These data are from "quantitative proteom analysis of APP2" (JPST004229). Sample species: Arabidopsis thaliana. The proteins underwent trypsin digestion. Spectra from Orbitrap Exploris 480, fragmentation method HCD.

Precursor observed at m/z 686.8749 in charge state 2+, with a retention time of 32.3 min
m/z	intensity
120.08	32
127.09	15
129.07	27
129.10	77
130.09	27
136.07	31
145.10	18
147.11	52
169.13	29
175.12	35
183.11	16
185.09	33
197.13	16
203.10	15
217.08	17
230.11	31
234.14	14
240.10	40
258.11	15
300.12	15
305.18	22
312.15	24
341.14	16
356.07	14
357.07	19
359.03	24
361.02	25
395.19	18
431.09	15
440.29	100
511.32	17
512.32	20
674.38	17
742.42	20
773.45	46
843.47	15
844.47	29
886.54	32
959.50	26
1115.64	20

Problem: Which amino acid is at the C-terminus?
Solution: K (lysine).

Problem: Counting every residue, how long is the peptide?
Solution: The peptide is 12 residues long.

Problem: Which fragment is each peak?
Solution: 147.11 = y1 +K, 234.14 = y2 +S, 305.18 = y3 +A, 674.38 = y6 +QQI, 773.45 = y7 +V, 886.54 = y8 +I, 1115.64 = y10 +TQ, 258.11 = b2 +EQ, 129.10 = y1-H2O, 130.09 = y1-NH3, 240.10 = b2-H2O, 341.14 = b3-H2O, 230.11 = a2

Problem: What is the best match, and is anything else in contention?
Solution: EQTQIVQQIASK
ID confidence: 99%

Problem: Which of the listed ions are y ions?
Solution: y1, y2, y3, y6, y7, y8 and y10.

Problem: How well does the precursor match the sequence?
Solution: The error is -0.4 ppm, given a calculated m/z of 686.8752.